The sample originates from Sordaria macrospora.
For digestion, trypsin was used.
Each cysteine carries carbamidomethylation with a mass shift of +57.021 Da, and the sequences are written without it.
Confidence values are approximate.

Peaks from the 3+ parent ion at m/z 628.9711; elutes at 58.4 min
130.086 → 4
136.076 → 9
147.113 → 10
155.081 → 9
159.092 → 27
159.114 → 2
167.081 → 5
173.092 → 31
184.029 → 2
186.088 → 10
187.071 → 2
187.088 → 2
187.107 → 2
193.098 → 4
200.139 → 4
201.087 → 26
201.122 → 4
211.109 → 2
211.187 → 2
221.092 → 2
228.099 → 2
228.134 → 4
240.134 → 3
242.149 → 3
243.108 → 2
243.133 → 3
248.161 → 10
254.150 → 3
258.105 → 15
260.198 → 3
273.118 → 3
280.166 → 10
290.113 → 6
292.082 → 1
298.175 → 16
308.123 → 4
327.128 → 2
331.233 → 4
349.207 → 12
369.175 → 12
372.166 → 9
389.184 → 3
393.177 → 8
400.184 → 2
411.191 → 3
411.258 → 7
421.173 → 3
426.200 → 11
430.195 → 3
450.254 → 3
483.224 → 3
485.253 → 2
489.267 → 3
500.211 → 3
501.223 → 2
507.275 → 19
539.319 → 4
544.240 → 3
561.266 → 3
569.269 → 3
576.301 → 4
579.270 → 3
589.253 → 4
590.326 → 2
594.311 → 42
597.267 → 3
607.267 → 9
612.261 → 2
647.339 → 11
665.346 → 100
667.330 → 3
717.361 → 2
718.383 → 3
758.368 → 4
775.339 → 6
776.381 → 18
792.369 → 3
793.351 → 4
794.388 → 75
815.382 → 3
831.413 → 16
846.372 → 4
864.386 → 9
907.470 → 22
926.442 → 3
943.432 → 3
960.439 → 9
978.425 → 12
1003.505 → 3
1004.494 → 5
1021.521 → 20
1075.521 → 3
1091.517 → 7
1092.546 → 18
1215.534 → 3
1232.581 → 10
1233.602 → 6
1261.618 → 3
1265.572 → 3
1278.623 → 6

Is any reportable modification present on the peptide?
No.

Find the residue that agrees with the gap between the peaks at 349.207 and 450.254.
Difference 101.047, in line with threonine (T) (residue mass 101.048).

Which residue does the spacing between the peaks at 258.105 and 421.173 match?
It works out to 163.068, which fits tyrosine (Y) (residue mass 163.063).

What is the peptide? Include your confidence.
AEGYSVWANLEASGTTTK - high

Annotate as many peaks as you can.
y(7) 665.346 | y(8) 794.388 | y(6) 594.311 | a(2) 173.092 | W immonium 159.092 | b(2) 201.087 | y(9) 907.470 | y(10) 1021.521 | y(5) 507.275 | y(8)-H2O 776.381 | y(11) 1092.546 | b(3) 258.105 | b(9) 978.425 | y(3) 349.207 | y(7)-H2O 647.339 | int. AN 186.088 | y(1) 147.113 | y(2) 248.161 | b(6) 607.267 | Y immonium 136.076 | b(9)-H2O 960.439 | int. WAN 372.166 | b(8) 864.386 | a(4) 393.177 | b(10) 1091.517 | y(12) 1278.623 | int. GYS-H2O 290.113 | b(7)-H2O 775.339 | y(10)-NH3 1004.494 | b(7) 793.351 | int. GYS 308.123 | b(8)-H2O 846.372 | b(6)-H2O 589.253 | y(6)-H2O 576.301 | int. NL 228.134 | int. NL-CO 200.139 | int. GY-CO 193.098 | y(1)-NH3 130.086 | y(8)-NH3(2+) 389.184 | y(11)-NH3 1075.521 | b(4) 421.173 | y(5)-H2O 489.267 | y(12)-NH3 1261.618 | y(4) 450.254 | y(10)-H2O 1003.505 | int. LE 243.133 | int. SV-CO 159.114 | int. GY 221.092 | int. WANL 485.253 | int. EG 187.071 | int. SV 187.107
Further peaks fit a co-eluting peptide: AGIPSIISNAQNQEEALK, 3+, precursor 628.33. Ions: b(3) 242.149 | y(2) 260.198 | y(3) 331.233 | b(6) 539.319 | y(7) 831.413